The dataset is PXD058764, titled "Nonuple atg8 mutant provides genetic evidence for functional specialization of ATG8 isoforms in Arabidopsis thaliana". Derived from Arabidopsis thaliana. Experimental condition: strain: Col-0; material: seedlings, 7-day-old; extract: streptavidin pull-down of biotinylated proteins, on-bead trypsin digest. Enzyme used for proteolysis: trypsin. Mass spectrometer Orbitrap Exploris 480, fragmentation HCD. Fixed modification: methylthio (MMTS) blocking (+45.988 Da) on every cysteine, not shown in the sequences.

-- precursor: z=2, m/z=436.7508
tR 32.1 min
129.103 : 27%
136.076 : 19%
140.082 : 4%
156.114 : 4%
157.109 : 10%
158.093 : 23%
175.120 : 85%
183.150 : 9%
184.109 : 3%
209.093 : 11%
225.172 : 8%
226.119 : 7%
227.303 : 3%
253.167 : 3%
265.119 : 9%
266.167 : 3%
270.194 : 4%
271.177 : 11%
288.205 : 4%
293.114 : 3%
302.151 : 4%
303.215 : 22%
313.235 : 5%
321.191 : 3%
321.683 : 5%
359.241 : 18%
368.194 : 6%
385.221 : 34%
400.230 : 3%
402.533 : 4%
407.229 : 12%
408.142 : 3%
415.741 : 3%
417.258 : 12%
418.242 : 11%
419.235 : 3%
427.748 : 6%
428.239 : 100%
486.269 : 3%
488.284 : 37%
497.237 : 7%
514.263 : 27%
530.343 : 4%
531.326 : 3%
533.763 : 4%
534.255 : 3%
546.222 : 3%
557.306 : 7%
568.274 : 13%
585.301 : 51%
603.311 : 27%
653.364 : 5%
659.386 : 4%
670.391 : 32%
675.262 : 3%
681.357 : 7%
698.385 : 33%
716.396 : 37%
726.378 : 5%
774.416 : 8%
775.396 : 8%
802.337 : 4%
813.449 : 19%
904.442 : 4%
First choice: RLDEALR (very strong)
Bond coverage: 6 of 6
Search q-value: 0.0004
Neutral mass: 871.487 Da
Residues whose order the peaks leave open: none
Ion assignments: y_1 = 175.120, y_2 = 288.205, y_3 = 359.241, y_4 = 488.284, y_5 = 603.311, y_6 = 716.396, b_2 = 270.194, b_3 = 385.221, b_4 = 514.263, b_5 = 585.301, b_6 = 698.385, y_1-H2O = 157.109, y_1-NH3 = 158.093, y_2-NH3 = 271.177, b_2-NH3 = 253.167, b_3-NH3 = 368.194, b_4-NH3 = 497.237, b_5-NH3 = 568.274, b_6-NH3 = 681.357, a_4 = 486.269, a_5 = 557.306, a_6 = 670.391, parent-H2O(2+) = 427.748, parent-NH3(2+) = 428.239